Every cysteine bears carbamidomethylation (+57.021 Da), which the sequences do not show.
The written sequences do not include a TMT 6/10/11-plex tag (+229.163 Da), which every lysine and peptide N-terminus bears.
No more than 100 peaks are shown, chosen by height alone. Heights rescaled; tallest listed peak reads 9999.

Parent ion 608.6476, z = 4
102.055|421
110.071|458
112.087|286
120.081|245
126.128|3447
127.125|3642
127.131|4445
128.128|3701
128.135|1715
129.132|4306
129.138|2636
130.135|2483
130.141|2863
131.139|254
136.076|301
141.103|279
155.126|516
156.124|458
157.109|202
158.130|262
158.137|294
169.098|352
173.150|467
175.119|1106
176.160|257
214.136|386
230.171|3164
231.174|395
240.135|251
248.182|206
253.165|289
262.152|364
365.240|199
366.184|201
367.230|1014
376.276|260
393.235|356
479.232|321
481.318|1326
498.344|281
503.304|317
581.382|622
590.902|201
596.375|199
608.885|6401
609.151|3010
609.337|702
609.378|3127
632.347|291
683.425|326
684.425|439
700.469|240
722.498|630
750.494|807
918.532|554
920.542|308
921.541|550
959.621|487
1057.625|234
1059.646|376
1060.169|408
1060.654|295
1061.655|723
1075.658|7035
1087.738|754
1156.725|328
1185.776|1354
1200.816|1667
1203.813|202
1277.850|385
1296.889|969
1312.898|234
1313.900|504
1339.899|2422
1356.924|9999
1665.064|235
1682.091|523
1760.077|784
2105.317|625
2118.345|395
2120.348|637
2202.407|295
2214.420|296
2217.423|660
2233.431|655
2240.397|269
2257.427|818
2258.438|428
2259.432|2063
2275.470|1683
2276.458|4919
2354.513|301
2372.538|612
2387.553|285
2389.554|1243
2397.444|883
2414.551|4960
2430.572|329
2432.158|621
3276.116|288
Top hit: YKPLDLRPKKTR
Est. probability: 0.90
Calculated monoisotopic mass: 2430.5610 Da
Mass error: +0.1 ppm
Share of listed intensity explained: 50%
Taxon: Homo sapiens
Measured neutral mass: 2430.561 Da
Peak annotations: 112.087 = imm R-NH3, 126.128 = reporter, 127.125 = reporter, 127.131 = reporter, 128.128 = reporter, 128.135 = reporter, 129.132 = reporter, 129.138 = reporter, 130.135 = reporter, 130.141 = reporter, 131.139 = reporter, 136.076 = imm Y, 157.109 = y1-H2O+, 175.119 = y1+, 230.171 = tag ion, 231.174 = tag ion isotope, 365.240 = a1+, 393.235 = b1+, 722.498 = a2+, 750.494 = b2+, 1075.658 = b5+, 1087.738 = y5+, 1339.899 = y7-NH3+, 1356.924 = y7+, 1665.064 = y10-NH3+, 1682.091 = y10+

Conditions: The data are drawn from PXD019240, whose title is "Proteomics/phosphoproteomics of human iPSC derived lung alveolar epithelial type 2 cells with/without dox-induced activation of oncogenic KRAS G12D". Sample organism: Homo sapiens. Sample details: strain: iPSC line with NKX2-1 GFP and SFTPC tdTomato reporters; material: iPSC-derived alveolar epithelial type 2 cells; genotype: doxycycline-inducible KRAS G12D in AAVS1; extract: whole proteome; tmt mix: doxycycline vs vehicle. Protease used: trypsin. Acquisition instrument: Q Exactive HF-X. Processing: isotope clusters collapsed and converted to charge 1; other peaks left as measured.